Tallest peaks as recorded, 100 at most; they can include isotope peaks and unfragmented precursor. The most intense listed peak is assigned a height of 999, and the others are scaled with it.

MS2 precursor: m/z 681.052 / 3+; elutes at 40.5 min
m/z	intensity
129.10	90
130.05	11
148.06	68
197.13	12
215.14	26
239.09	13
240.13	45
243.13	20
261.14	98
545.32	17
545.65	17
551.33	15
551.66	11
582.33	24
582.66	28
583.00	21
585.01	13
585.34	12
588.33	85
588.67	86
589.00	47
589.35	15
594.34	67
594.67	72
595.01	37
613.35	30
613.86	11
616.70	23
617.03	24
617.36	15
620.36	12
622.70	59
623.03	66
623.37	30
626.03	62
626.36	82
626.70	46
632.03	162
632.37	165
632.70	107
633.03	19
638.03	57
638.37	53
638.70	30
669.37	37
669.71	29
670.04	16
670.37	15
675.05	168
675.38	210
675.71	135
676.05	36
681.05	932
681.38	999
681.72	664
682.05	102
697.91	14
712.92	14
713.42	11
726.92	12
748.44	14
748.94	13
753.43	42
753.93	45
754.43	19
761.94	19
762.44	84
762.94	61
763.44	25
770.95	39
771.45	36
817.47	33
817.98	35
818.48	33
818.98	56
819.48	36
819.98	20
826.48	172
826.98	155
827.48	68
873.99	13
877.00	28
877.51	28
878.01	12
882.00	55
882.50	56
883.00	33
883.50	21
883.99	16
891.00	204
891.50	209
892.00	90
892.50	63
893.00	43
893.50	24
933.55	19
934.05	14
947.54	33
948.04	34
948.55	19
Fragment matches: y1-18 = 130.05 | y1 = 148.06 | b2-18 = 240.13 | y2-18 = 243.13 | y2 = 261.14 | b10^2 = 613.35 | b10^2 13C = 613.86 | y16^3 = 638.03 | y16^3 13C = 638.37 | y16^3 13C2 = 638.70 | prec-18^3 = 675.05 | prec-18^3 13C = 675.38 | prec-18^3 13C2 = 675.71 | prec-18^3 13C3 = 676.05 | prec^3 = 681.05 | prec^3 13C = 681.38 | prec^3 13C2 = 681.72 | prec^3 13C3 = 682.05 | b12^2 = 726.92 | b13-18^2 = 753.43 | b13-18^2 13C = 753.93 | b13-18^2 13C2 = 754.43 | b13^2 = 762.44 | b13^2 13C = 762.94 | b13^2 13C2 = 763.44 | b14-18^2 = 817.47 | b14-18^2 13C = 817.98 | b14-18^2 13C2 = 818.48 | b14-18^2 13C3 = 818.98 | b14^2 = 826.48 | b14^2 13C = 826.98 | b14^2 13C2 = 827.48 | b15-18^2 = 882.00 | b15-18^2 13C = 882.50 | b15-18^2 13C2 = 883.00 | b15-18^2 13C3 = 883.50 | b15^2 = 891.00 | b15^2 13C = 891.50 | b15^2 13C2 = 892.00 | b15^2 13C3 = 892.50 | b16^2 = 947.54 | b16^2 13C = 948.04 | b16^2 13C2 = 948.55
Sequences that fit:
- EKAVLRKERDNLAKELE: 99%
Elemental formula: C87H153N27O29
Calculated mass: 2040.1328 Da
Explained intensity: 72%
Cleavages seen: 7 of 16
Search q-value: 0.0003
Protein: Plasmalemma vesicle-associated protein (PLVAP, Q9BX97)
Organism: Homo sapiens
Measured neutral mass: 2040.134 Da

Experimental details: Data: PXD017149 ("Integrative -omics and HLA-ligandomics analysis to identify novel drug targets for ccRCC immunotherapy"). Species sampled: Homo sapiens. Recorded for this sample: material: tumor tissue; clinical group: clear cell renal cell carcinoma; extract: HLA class II peptides (Tü39 and L243 immunoprecipitation). Prep note: protease digestion skipped. Recorded with HCD fragmentation (instrument: LTQ Orbitrap).